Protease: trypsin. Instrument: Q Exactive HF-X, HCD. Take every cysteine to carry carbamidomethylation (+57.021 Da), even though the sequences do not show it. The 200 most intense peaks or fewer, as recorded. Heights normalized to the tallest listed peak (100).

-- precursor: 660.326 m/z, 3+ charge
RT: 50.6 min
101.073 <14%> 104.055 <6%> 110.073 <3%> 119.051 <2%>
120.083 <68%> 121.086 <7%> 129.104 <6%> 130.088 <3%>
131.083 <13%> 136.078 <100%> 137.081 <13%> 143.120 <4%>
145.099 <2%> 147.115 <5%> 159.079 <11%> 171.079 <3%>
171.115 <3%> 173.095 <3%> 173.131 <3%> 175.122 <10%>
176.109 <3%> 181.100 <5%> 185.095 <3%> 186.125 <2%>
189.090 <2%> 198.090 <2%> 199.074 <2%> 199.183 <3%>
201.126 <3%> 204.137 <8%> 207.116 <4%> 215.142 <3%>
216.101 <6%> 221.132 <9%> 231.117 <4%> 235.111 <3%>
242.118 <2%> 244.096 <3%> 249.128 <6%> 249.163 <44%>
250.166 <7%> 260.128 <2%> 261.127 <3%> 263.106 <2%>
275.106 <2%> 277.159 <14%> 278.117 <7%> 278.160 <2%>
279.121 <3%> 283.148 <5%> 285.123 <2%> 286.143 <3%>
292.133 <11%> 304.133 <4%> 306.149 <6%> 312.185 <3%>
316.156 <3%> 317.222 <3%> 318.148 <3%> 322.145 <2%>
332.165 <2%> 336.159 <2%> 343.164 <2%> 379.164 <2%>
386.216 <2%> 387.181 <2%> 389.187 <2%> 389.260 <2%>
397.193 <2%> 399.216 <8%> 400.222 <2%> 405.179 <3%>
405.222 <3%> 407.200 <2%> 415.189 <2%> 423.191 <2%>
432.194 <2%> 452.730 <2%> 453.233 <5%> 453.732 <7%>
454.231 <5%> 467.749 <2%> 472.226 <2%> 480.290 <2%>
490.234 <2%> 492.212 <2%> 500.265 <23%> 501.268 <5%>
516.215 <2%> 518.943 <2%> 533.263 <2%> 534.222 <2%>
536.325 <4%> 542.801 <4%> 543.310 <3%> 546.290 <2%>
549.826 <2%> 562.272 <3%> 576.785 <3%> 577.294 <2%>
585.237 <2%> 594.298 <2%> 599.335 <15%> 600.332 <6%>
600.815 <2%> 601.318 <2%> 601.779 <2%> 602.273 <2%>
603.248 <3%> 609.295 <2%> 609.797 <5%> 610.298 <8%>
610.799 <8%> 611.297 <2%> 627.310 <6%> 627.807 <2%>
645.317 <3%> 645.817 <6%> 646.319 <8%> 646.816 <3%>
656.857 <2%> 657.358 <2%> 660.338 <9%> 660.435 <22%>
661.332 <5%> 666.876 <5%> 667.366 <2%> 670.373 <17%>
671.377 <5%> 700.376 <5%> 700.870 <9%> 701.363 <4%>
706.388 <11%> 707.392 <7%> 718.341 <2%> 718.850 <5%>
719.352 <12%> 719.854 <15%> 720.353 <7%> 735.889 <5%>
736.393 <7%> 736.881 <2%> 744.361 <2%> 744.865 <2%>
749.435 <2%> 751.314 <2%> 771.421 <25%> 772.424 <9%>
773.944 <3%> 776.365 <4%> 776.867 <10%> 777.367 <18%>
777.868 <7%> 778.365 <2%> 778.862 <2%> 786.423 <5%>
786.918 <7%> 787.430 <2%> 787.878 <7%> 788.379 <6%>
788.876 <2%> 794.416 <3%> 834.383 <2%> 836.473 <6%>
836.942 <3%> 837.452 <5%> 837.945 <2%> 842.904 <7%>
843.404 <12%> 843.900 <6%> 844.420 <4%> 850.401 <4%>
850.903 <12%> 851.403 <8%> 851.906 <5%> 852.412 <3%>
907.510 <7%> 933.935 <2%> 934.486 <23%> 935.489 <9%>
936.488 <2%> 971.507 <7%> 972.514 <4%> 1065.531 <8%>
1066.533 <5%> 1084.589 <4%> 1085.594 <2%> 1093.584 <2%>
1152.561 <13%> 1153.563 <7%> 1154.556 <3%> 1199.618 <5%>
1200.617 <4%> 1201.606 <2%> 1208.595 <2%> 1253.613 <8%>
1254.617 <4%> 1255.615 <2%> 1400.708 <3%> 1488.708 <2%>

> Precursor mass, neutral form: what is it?
A neutral mass of 1977.956 Da follows from (m/z − 1.00728) × 3.

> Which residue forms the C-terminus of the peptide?
It is arginine (R).

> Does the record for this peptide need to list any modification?
No modification to report.

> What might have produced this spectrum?
IYQSSFTSMYTAVTSHR
Match confidence: 0.99

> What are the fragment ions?
101.07  immonium Q
104.06  immonium M
110.07  immonium H
120.08  immonium F
121.09  immonium F M+1
136.08  immonium Y
137.08  immonium Y M+1
143.12  internal AV-CO
145.10  internal TA-CO
171.08  internal TS-H2O
171.12  internal AV
173.10  internal TA
173.13  internal VT-CO
175.12  y1
189.09  internal TS
198.09  internal QS-H2O
201.13  internal VT
207.12  internal SF-CO
216.10  internal QS
221.13  internal FT-CO
231.12  internal FT-H2O
235.11  internal SF
249.13  internal FT
249.16  a2
250.17  a2 M+1
277.16  b2
278.16  b2 M+1
292.13  internal YQ
304.13  internal SSF-H2O
312.19  y2
318.15  internal SFT-H2O
322.15  internal SSF
336.16  internal SFT
379.16  internal YQS
386.22  y7^2+
399.22  y3
400.22  y3 M+1
405.22  b3
423.19  internal SSFT
467.75  y8^2+
500.27  y4
501.27  y4 M+1
576.79  y10^2+
599.34  y5
627.31  y11^2+
627.81  y11^2+ M+1
670.37  y6
671.38  y6 M+1
744.36  y13^2+
744.87  y13^2+ M+1
771.42  y7
772.42  y7 M+1
787.88  y14^2+
788.38  y14^2+ M+1
788.88  y14^2+ M+2
842.90  y15-H2O^2+
843.40  y15-H2O^2+ M+1
843.90  y15-H2O^2+ M+2
934.49  y8
935.49  y8 M+1
936.49  y8 M+2
1065.53  y9
1066.53  y9 M+1
1152.56  y10
1153.56  y10 M+1
1154.56  y10 M+2
1253.61  y11
1254.62  y11 M+1
1255.62  y11 M+2
Looks chimeric with: SAFTTASIDLGAHPEYLGK, 3+, precursor 660.01. Ions: y1 147.12, b2 159.08, y2 204.14, b3 306.15, y3 317.22, b4 407.20, y4 480.29, y6 706.39, y9 971.51, y10 1084.59, y11 1199.62